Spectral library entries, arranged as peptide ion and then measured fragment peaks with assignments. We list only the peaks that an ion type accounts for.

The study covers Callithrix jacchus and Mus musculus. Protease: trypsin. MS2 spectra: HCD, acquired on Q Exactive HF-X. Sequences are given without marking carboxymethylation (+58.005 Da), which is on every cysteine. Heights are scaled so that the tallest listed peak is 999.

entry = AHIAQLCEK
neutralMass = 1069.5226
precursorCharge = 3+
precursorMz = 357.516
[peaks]
- 437.1689 79 y3
- 393.2239 59 b4
- 322.1856 88 b3
- 258.1451 44 y2-H2O
- 209.1033 109 b2
- 185.1283 89 internal IA
- 157.1337 105 internal IA-CO
- 147.1126 216 y1
- 130.0863 110 y1-NH3
- 129.1023 159 y1-H2O
- 110.0714 147 imm. H
- 102.0552 36 imm. E
- 101.0713 62 imm. Q
- 86.0968 999 imm. L/I
- 84.0812 148 imm. K-NH3
- 84.0448 189 imm. E-H2O
ID confidence: confident

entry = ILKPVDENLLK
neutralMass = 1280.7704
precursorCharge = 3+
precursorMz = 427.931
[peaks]
- 927.5131 247 y8
- 731.3933 77 y6
- 528.3081 47 y9^2
- 464.2596 77 y8^2
- 260.1961 48 y2
- 244.1651 247 y4^2
- 242.1859 86 y2-H2O
- 227.1755 51 b2
- 199.1803 174 a2
- 169.1335 93 b3-H2O^2
- 147.1126 160 y1
- 130.0864 104 y1-NH3
- 129.1022 999 y1-H2O
- 102.0551 62 imm. E
ID confidence: confident

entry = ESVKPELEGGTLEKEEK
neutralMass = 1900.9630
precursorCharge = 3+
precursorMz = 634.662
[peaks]
- 1119.5378 306 y10
- 990.5080 879 y9
- 876.4567 280 y7
- 775.4241 483 y6
- 765.4166 599 b7-H2O
- 729.8660 411 y13^2
- 662.3347 579 y5
- 652.3284 526 b6-H2O
- 533.2944 382 y4
- 495.7566 266 y9^2
- 469.2284 372 internal PELE
- 387.1854 271 y3-H2O
- 340.1862 246 internal PEL
- 298.1394 247 b3-H2O
- 276.1548 620 y2
- 258.1443 655 y2-H2O
- 228.1701 342 internal VK
- 227.1015 531 internal PE
- 216.0979 384 internal GGT
- 199.0720 415 b2-H2O
- 147.1127 999 y1
ID confidence: confident